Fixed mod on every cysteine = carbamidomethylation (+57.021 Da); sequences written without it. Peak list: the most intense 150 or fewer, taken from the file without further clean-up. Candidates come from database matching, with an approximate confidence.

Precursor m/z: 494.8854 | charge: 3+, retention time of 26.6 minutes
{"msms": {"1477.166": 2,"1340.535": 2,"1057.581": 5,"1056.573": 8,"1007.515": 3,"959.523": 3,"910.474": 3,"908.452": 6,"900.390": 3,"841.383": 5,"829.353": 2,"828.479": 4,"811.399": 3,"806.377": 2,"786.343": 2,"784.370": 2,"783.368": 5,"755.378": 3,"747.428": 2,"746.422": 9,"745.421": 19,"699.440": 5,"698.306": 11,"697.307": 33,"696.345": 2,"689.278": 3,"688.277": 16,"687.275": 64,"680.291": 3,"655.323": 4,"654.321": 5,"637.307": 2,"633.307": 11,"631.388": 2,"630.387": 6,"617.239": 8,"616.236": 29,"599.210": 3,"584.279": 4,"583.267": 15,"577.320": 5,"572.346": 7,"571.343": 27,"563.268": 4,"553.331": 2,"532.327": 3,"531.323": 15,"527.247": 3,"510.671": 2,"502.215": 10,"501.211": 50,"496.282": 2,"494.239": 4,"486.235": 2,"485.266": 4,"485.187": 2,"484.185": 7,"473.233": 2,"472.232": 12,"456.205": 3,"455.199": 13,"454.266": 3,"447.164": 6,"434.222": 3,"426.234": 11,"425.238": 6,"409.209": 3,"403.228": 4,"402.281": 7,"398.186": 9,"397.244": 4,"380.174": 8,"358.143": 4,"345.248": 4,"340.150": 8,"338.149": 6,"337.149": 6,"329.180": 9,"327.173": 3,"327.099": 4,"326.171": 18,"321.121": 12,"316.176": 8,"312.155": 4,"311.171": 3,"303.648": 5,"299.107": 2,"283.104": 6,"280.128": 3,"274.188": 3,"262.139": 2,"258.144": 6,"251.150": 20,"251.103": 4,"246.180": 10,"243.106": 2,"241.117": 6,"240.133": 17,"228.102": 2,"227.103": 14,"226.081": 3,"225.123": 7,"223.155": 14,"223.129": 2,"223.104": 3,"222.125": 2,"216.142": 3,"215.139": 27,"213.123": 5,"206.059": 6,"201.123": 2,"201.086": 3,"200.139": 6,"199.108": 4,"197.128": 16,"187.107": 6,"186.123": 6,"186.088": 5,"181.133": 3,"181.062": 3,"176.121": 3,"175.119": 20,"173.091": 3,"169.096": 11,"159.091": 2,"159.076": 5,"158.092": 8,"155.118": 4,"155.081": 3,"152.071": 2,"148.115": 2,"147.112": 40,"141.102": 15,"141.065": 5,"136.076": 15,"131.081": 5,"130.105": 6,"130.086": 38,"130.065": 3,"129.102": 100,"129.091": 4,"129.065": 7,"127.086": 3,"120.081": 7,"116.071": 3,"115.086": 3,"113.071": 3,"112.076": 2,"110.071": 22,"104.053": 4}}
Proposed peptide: HIM(ox)GQNVADYM(diox)R
Posterior probability: 90%
Modifications: oxidation on M3 and dioxidation on M11 | Chemical formula: C60H95N19O21S2 | Theoretical neutral mass: 1481.6391 Da | Precursor mass error: -3.2 ppm | Intensity explained: 34% | Backbone bonds with an ion: 9 of 11 | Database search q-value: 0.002 | Taxon: Homo sapiens | Order taken from the database: H1-I2, G4-Q5
Fragment ions: 175.12 -> y1, 338.15 -> y2, 501.21 -> y3, 616.24 -> y4, 687.28 -> y5, 786.34 -> y6, 900.39 -> y7, 251.15 -> b2, 398.19 -> b3, 583.27 -> b5, 697.31 -> b6, 158.09 -> y1-17, 321.12 -> y2-17, 484.19 -> y3-17, 599.21 -> y4-17, 380.17 -> b3-18, 633.31 -> b6-64, 340.15 -> b6-18^2+, 223.16 -> a2, 447.16 -> M(ox)GQN internal, 104.05 -> immonium M, 110.07 -> immonium H, 136.08 -> immonium Y, 176.12 -> y1 isotope, 485.19 -> y3-17 isotope, 502.22 -> y3 isotope, 617.24 -> y4 isotope, 688.28 -> y5 isotope, 689.28 -> y5 2nd isotope, 698.31 -> b6 isotope

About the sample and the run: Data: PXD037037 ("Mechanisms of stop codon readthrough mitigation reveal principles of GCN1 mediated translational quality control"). Species listed for the study: Caenorhabditis elegans and Homo sapiens. Peptides were produced with trypsin as the protease. Mass spectrometer Q Exactive HF, fragmentation HCD.